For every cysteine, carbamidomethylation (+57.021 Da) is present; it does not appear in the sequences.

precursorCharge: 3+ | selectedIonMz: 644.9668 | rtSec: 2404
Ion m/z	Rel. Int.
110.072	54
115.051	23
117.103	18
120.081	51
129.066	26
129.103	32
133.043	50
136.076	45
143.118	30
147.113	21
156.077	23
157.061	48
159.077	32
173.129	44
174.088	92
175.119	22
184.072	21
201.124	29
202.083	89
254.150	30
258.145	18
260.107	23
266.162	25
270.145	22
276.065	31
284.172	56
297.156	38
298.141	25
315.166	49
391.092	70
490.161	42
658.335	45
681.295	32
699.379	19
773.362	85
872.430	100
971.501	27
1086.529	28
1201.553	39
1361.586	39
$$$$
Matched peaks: 872.430 y7, 174.088 a2, 202.083 b2, 773.362 y6, 391.092 CDD internal, 284.172 y2, 110.072 immonium H, 133.043 immonium C(cam), 315.166 b3, 658.335 y5, 173.129 SL-CO internal, 490.161 VCDD internal, 1361.586 y11, 1201.553 y10, 297.156 b3-H2O, 129.103 y1-H2O, 159.077 SA internal, 681.295 y11²⁺, 276.065 CD internal, 201.124 SL internal, 1086.529 y9, 971.501 y8, 298.141 b3-NH3, 266.162 y2-H2O, 260.107 VC internal, 184.072 b2-H2O, 147.113 y1, 258.145 SAV internal
Assignment: NSLSAVCDDVVDTCLHK, probability 0.99
PTMs: only the fixed ones
Formula: C78H129N23O30S2
Calculated monoisotopic mass: 1931.8717 Da
Mass error: +3.5 ppm
Explained intensity: 78%
Precursor neutral mass: 1931.879 Da
Residues whose order the peaks leave open: N1-S2, S4-V6, T13-L15

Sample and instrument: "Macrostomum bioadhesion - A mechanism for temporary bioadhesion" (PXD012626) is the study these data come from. Species: Macrostomum lignano. Conditions of this sample: strain: DV1; material: tail tissue; extract: deglycosylated. Protein digestion was performed with trypsin. Fragmentation: HCD; instrument: Q Exactive.